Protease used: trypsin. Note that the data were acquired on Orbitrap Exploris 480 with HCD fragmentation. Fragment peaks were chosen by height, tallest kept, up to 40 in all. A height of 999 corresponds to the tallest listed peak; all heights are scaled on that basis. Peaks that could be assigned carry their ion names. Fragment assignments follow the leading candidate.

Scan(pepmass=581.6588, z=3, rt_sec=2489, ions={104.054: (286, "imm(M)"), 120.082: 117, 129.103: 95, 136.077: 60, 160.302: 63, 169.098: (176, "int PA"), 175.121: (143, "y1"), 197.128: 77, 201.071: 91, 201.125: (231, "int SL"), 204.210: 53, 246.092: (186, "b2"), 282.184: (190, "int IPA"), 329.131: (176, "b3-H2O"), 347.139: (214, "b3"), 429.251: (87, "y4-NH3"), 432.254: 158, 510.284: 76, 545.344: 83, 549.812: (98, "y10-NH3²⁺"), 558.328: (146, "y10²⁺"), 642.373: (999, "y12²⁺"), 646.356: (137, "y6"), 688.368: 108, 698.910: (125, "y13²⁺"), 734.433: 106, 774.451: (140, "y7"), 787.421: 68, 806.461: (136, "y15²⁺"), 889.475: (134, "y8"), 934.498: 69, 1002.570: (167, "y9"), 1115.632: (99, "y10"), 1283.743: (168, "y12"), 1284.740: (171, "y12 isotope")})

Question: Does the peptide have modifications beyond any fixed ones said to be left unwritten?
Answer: The answer is no.

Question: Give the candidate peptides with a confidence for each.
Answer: MNTIPALIDKAEASLR
Estimated probability: 0.99
Could also be: none found

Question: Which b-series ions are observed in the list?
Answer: b2 and b3.

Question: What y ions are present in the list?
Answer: y1, y6, y7, y8, y9, y10, y12, y13 and y15.

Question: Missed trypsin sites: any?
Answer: 1 skipped, after K10.